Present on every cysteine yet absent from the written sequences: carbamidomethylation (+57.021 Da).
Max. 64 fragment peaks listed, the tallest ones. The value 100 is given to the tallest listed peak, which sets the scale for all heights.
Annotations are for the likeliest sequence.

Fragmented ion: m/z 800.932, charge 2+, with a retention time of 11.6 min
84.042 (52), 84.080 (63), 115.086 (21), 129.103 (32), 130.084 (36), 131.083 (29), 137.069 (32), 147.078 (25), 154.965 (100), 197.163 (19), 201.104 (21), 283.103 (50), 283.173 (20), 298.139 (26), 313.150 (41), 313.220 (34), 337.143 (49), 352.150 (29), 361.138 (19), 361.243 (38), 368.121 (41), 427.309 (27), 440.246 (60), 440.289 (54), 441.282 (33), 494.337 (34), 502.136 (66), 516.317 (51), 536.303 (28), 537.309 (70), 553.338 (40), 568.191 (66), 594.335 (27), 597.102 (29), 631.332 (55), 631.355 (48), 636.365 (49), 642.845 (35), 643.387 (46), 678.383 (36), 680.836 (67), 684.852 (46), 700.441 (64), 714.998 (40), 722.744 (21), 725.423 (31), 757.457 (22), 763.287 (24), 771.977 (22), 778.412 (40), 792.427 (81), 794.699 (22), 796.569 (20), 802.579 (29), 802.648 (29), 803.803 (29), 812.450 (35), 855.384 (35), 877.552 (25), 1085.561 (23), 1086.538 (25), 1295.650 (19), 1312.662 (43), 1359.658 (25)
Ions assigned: 516.317 y5 | 631.332 y6 +D | 1359.658 y14 | 313.220 b3 +KIA | 441.282 b4 +Q | 725.423 b7 +GNL | 812.450 b8 +S | 1085.561 b11 +SAD | 1312.662 b13 +VQ | 130.084 y1-NH3 | 1086.538 y11-NH3 | 594.335 b6-H2O | 1295.650 b13-NH3 | 792.427 precursor-NH3^2 | 84.080 immonium K-NH3
Hits:
1. KIAQGNLSSADVQAAK [90%]
PTMs: none | Intensity explained: 24% | Backbone bonds with an ion: 8 of 15 | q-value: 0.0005 | Observed mass: 1599.849 Da | Stretches of unproven order: K1-I2, G5-L7, S9-A10, V12-Q13, A14-K16

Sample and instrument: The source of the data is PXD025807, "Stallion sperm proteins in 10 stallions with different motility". Organism of origin: Equus caballus. The proteins had been digested by trypsin. How were the ions fragmented? By CID.